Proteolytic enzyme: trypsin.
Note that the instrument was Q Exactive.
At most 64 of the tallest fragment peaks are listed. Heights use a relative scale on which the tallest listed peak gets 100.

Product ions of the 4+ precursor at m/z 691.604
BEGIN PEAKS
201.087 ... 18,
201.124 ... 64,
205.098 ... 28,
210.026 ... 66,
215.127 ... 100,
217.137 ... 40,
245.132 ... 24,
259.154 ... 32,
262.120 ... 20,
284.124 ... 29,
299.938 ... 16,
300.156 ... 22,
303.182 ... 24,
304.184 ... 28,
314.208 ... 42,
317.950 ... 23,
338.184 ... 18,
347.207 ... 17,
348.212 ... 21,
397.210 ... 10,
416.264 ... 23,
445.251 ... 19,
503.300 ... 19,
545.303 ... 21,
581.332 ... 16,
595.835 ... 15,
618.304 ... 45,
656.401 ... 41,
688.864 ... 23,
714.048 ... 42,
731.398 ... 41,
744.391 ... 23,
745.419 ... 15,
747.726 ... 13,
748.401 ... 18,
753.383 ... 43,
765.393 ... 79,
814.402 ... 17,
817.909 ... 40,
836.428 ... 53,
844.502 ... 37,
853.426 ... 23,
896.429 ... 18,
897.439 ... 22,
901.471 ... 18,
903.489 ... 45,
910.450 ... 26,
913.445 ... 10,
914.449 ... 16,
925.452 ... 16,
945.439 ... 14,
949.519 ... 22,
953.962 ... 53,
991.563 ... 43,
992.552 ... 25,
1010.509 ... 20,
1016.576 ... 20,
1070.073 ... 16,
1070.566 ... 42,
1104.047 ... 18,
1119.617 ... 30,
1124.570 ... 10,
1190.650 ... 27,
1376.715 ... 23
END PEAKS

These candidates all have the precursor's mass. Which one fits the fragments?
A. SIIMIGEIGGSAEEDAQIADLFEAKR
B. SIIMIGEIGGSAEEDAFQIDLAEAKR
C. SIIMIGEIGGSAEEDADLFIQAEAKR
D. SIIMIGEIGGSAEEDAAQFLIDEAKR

Which one? D, SIIMIGEIGGSAEEDAAQFLIDEAKR. The matched b and y ions number 16 for A, 15 for B, 15 for C and 19 for D.

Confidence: 0.99
Marked peaks:
mz,ion
503.30,y4
731.40,y6
844.50,y7
991.56,y8
1119.62,y9
1190.65,y10
595.84,y10++
1376.72,y12
688.86,y12++
753.38,y13++
817.91,y14++
853.43,y15++
925.45,y17++
953.96,y18++
1010.51,y19++
201.12,b2
314.21,b3
445.25,b4
744.39,b7
945.44,y18-NH3++
300.16,internal IGE